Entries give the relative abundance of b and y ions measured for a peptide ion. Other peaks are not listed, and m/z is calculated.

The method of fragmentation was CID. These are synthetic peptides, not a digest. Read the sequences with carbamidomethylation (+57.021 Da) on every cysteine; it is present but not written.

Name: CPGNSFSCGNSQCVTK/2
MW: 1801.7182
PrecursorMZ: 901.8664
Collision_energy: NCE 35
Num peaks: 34
258.0907 2 b2
315.1122 3 b3
347.2289 6 y3
429.1551 14 b4
447.2109 2 y8^2
507.2596 18 y4
516.1871 4 b5
527.2263 3 y9^2
635.3181 10 y5
644.2764 2 y11^2
663.2555 11 b6
687.7925 3 y12^2
722.3502 22 y6
744.8139 3 y13^2
750.2875 5 b7
773.3246 13 y14^2
821.8511 31 y15^2
836.3931 11 y7
893.4146 100 y8
910.3182 1 b8
967.3397 3 b9
1053.4452 32 y9
1081.3826 8 b10
1140.4772 77 y10
1168.4147 3 b11
1287.5457 40 y11
1296.4731 5 b12
1374.5776 39 y12
1456.5039 4 b13
1488.6206 10 y13
1545.6421 10 y14
1555.5723 10 b14
1642.6948 1 y15
1656.6200 6 b15

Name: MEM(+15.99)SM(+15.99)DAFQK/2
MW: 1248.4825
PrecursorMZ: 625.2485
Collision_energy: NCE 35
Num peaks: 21
261.0904 25 b2
275.1714 17 y2
304.6556 1 y5^2
378.1733 1 y6^2
408.1258 30 b3
421.6893 1 y7^2
422.2398 50 y3
493.2769 38 y4
495.1578 89 b4
495.2070 89 y8^2
559.7283 29 y9^2
608.3038 54 y5
642.1932 10 b5
755.3392 19 y6
757.2202 29 b6
828.2573 29 b7
842.3713 99 y7
975.3257 25 b8
989.4067 100 y8
1103.3843 34 b9
1118.4492 11 y9

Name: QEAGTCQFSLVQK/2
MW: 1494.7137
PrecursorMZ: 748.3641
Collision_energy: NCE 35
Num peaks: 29
258.1085 29 b2
275.1714 33 y2
329.1456 9 b3
361.2158 1 y6^2
374.2398 37 y3
386.1670 4 b4
425.2451 1 y7^2
487.2147 49 b5
487.3239 49 y4
505.2604 25 y8^2
555.7842 22 y9^2
574.3559 100 y5
584.2950 31 y10^2
619.8135 78 y11^2
647.2454 9 b6
684.3348 64 y12^2
721.4243 97 y6
775.3040 5 b7
849.4828 58 y7
922.3723 15 b8
1009.4044 98 b9
1009.5135 98 y8
1110.5612 17 y9
1122.4884 23 b10
1167.5826 41 y10
1221.5569 29 b11
1238.6198 67 y11
1349.6155 13 b12
1367.6624 1 y12

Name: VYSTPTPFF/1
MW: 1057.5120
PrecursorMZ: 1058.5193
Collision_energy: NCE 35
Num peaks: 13
313.1547 2 y2
350.1711 1 b3
410.2074 52 y3
451.2187 3 b4
511.2551 4 y4
548.2715 1 b5
608.3079 100 y5
649.3192 16 b6
709.3555 15 y6
746.3719 1 b7
796.3876 12 y7
893.4404 12 b8
959.4509 2 y8

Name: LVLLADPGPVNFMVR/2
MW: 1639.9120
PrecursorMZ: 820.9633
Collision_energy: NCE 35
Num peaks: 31
274.1874 1 y2
326.2438 7 b3
405.2278 2 y3
439.3279 6 b4
460.2446 1 y8^2
508.7709 5 y9^2
510.3650 9 b5
552.2963 3 y4
566.2844 2 y10^2
601.8030 2 y11^2
625.3920 37 b6
658.3450 7 y12^2
666.3392 3 y5
714.8870 14 y13^2
722.4447 1 b7
764.4213 3 y14^2
765.4076 1 y6
779.4662 7 b8
862.4604 9 y7
876.5189 1 b9
919.4818 6 y8
1016.5346 100 y9
1089.6302 3 b11
1131.5615 32 y10
1202.5986 13 y11
1236.6987 2 b12
1315.6827 3 y12
1367.7391 1 b13
1428.7667 1 y13
1466.8076 3 b14
1527.8352 1 y14

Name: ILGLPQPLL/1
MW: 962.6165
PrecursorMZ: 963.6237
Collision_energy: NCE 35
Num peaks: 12
284.1969 1 b3
342.2387 32 y3
397.2809 3 b4
470.2973 1 y4
494.3337 2 b5
567.3501 100 y5
622.3923 33 b6
680.4341 6 y6
719.4450 7 b7
737.4556 12 y7
832.5291 33 b8
850.5397 2 y8

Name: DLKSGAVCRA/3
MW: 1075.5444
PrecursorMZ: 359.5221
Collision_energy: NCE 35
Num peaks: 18
123.5817 1 y2^2
179.1103 1 b3^2
203.5970 1 y3^2
222.6263 1 b4^2
357.2133 1 b3
360.6765 1 y7^2
406.1867 100 y3
416.2051 5 b8^2
444.2453 1 b4
481.2660 4 y9^2
494.2556 4 b9^2
501.2667 4 b5
505.2551 21 y4
572.3038 54 b6
576.2922 1 y5
633.3137 1 y6
671.3723 3 b7
720.3458 1 y7

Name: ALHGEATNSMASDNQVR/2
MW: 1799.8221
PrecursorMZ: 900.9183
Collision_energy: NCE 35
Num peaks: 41
274.1874 1 y2
322.1874 8 b3
379.2088 2 b4
402.2459 5 y3
441.2092 1 b9^2
460.7164 1 y8^2
504.2324 1 y9^2
508.2514 9 b5
516.2889 22 y4
542.2480 1 b11^2
561.2538 2 y10^2
579.2885 11 b6
585.7640 1 b12^2
631.3158 7 y5
647.2962 1 y12^2
680.3362 6 b7
700.2990 2 b14^2
718.3478 21 y6
740.3282 2 y14^2
764.3282 1 b15^2
789.3849 22 y7
794.3792 9 b8
808.8577 100 y15^2
813.8625 2 b16^2
865.3997 5 y16^2
881.4112 7 b9
920.4254 10 y8
1007.4575 16 y9
1012.4517 8 b10
1083.4888 15 b11
1121.5004 15 y10
1170.5208 4 b12
1222.5481 23 y11
1285.5477 13 b13
1293.5852 20 y12
1399.5907 2 b14
1422.6278 7 y13
1479.6493 28 y14
1527.6493 2 b15
1616.7081 1 y15
1626.7177 6 b16

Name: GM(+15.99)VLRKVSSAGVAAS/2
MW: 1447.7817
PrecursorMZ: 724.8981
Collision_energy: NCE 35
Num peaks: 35
205.0641 1 b2
248.1241 1 y3
304.1326 9 b3
347.1925 1 y4
400.7442 4 b7^2
404.2140 4 y5
417.2166 4 b4
444.2602 4 b8^2
475.2511 4 y6
487.7762 3 b9^2
523.2948 12 b10^2
551.8055 10 b11^2
562.2831 5 y7
573.3177 23 b5
573.3355 23 y12^2
601.3397 54 b12^2
622.8697 45 y13^2
636.8583 39 b13^2
649.3151 24 y8
672.3768 100 b14^2
696.3874 9 y14^2
701.4127 12 b6
748.3835 2 y9
800.4811 52 b7
876.4785 4 y10
887.5131 16 b8
974.5452 9 b9
1032.5796 4 y11
1045.5823 20 b10
1102.6038 4 b11
1145.6637 2 y12
1201.6721 4 b12
1244.7321 2 y13
1272.7092 1 b13
1343.7463 1 b14

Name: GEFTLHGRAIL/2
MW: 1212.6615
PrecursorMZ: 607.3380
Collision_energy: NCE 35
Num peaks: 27
187.0713 2 b2
245.1860 1 y2
316.2231 1 y3
333.7059 8 y6^2
334.1397 8 b3
343.1689 1 b6^2
371.6796 1 b7^2
390.2480 4 y7^2
435.1874 8 b4
440.7718 8 y8^2
449.7301 12 b8^2
472.3242 4 y4
485.2487 76 b9^2
514.3060 32 y9^2
529.3456 38 y5
541.7907 100 b10^2
548.2715 4 b5
578.8273 1 y10^2
666.4045 49 y6
685.3304 17 b6
742.3519 2 b7
779.4886 12 y7
880.5363 6 y8
898.4530 3 b8
969.4901 5 b9
1027.6047 2 y9
1082.5741 1 b10

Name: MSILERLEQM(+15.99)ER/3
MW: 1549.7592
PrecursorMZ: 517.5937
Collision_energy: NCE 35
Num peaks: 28
175.1190 1 y1
219.0798 10 b2
226.1021 1 y3^2
290.1314 1 y4^2
304.1616 1 y2
332.1638 4 b3
354.6527 1 y5^2
365.6995 1 b6^2
422.2415 4 b7^2
445.2479 9 b4
451.1969 1 y3
486.7628 3 b8^2
489.2453 7 y7^2
550.7921 1 b9^2
553.7666 30 y8^2
574.2905 1 b5
579.2555 4 y4
610.3086 64 y9^2
624.3098 1 b10^2
666.8506 90 y10^2
708.2981 2 y5
710.3666 100 y11^2
730.3916 1 b6
821.3822 2 y6
843.4757 1 b7
972.5182 1 b8
1100.5769 1 b9
1247.6123 1 b10

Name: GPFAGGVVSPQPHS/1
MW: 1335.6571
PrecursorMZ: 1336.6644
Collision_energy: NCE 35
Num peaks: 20
373.1870 1 b4
430.2085 1 b5
468.2201 1 y4
487.2299 1 b6
565.2729 37 y5
586.2984 3 b7
652.3049 36 y6
685.3668 6 b8
751.3734 14 y7
772.3988 11 b9
850.4418 8 y8
869.4516 4 b10
907.4632 11 y9
964.4847 17 y10
997.5101 41 b11
1035.5217 37 y11
1094.5629 4 b12
1182.5902 27 y12
1231.6218 100 b13
1279.6429 5 y13

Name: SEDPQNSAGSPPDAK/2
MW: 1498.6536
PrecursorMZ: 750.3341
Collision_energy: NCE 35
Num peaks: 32
217.0819 1 b2
218.1499 2 y2
332.1089 3 b3
333.1768 2 y3
336.1716 1 y7^2
371.6901 1 y8^2
429.1616 1 b4
430.2296 4 y4
472.2276 1 y10^2
527.2824 100 y5
536.2569 1 y11^2
557.2202 3 b5
584.7833 87 y12^2
614.3144 12 y6
642.2968 43 y13^2
671.2631 36 b6
671.3359 36 y7
706.8181 1 y14^2
742.3730 17 y8
758.2952 4 b7
829.3323 32 b8
829.4050 32 y9
886.3537 6 b9
943.4479 13 y10
973.3857 58 b10
1070.4385 2 b11
1071.5065 2 y11
1167.4912 1 b12
1168.5593 10 y12
1282.5182 10 b13
1283.5862 7 y13
1353.5553 4 b14